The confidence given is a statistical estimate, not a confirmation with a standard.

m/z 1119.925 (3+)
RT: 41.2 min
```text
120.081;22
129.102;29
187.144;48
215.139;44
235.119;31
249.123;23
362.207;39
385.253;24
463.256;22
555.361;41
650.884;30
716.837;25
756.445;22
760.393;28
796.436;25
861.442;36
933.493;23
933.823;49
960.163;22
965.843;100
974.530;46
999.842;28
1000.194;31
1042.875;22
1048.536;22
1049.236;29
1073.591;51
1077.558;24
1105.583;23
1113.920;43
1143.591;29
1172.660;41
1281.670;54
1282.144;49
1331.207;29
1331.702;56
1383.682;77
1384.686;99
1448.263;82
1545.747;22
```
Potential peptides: {"TIFTPHVDCGDFVIIVNADKVVLTGNKENAK": "90%"}
PTMs: none
Molecular formula: C150H241N39O46S
Calculated monoisotopic mass: 3356.7439 Da
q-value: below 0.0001
From protein: Large ribosomal subunit protein uL13 (rplM, B2URH4)
Location: 42-72
Protein's organism: Akkermansia muciniphila
Neutral mass: 3356.753 Da
Order not fixed by the main ion series: T1-I2, P5-H6, D8-V13, I15-D19, G25-K31
Interpreted peaks: 120.08 is imm. F, 129.10 is y1-H2O, 187.14 is a2, 215.14 is b2, 235.12 is int PH, 249.12 is int FT, 362.21 is b3, 463.26 is b4, 650.88 is y12^2, 716.84 is b13^2, 760.39 is y7, 796.44 is b7, 861.44 is y8, 974.53 is y9, 1073.59 is y10, 1113.92 is p-H2O^3, 1172.66 is y11, 1281.67 is y24^2, 1331.21 is y25^2, 1331.70 is y25^2 isotope, 1448.26 is y27^2, 1545.75 is b14

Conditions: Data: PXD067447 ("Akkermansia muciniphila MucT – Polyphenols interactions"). Sampled organism(s): Akkermansia muciniphila ATCC BAA-835. Proteolysis: trypsin. Peptides were fragmented with HCD and the spectra were recorded on Orbitrap Exploris 480.